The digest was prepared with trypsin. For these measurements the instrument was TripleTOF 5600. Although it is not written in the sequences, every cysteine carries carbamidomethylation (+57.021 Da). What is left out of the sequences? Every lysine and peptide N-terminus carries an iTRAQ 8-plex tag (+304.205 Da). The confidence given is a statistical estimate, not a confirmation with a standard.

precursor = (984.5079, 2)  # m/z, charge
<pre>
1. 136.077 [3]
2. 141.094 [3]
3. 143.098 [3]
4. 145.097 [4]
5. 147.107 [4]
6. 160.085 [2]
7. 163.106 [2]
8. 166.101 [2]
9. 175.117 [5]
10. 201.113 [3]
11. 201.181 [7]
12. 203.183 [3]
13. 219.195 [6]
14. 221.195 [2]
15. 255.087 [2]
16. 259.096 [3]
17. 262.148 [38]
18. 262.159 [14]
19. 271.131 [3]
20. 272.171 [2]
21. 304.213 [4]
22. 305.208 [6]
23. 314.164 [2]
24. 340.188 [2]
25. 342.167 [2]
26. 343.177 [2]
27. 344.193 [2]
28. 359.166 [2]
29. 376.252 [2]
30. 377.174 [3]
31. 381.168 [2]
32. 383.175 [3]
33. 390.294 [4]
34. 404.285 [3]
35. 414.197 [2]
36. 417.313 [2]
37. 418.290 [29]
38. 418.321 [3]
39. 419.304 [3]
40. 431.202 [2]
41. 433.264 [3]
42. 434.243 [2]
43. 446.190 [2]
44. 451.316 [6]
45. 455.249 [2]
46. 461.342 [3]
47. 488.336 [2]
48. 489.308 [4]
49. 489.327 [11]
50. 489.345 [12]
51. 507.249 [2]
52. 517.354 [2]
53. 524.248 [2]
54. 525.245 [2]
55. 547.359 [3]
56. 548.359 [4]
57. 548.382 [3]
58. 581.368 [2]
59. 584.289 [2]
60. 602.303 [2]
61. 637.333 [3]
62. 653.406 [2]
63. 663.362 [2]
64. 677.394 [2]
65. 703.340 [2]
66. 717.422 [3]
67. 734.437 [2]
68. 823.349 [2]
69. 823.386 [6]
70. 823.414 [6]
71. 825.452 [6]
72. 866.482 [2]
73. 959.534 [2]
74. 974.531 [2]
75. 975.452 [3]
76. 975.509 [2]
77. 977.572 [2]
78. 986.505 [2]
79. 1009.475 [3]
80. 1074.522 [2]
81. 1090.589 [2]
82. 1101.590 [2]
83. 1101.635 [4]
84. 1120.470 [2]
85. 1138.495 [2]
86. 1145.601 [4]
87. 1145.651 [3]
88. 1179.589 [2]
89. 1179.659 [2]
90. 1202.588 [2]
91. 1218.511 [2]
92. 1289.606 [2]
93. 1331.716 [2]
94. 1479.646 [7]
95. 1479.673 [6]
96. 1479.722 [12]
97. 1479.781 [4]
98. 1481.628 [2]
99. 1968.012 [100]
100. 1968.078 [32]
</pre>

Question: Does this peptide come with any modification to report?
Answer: Yes. What should be reported: deamidation on N13.

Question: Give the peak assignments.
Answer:
m/z 175.117: y1
m/z 262.148: y2
m/z 305.208: whole tag
m/z 359.166: y3-H2O
m/z 377.174: y3
m/z 390.294: a1
m/z 418.290: b1
m/z 461.342: a2
m/z 489.327: b2
m/z 524.248: y4
m/z 637.333: y5
m/z 717.422: b4
m/z 823.386: y7
m/z 959.534: b6
m/z 975.509: parent-H2O++
m/z 1009.475: y9
m/z 1120.470: y10-H2O
m/z 1138.495: y10
m/z 1145.601: b8
m/z 1479.673: y13

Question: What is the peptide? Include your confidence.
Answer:
#1 IAPMLEADGELFN(deam)SR	99%

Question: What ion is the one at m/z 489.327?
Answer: mz=489.327; ion=b2; description=the first 2 residues (IA), charge 1+

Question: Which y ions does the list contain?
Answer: y1, y2, y3, y4, y5, y7, y9, y10 and y13.

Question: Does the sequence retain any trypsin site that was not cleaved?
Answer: Zero missed sites.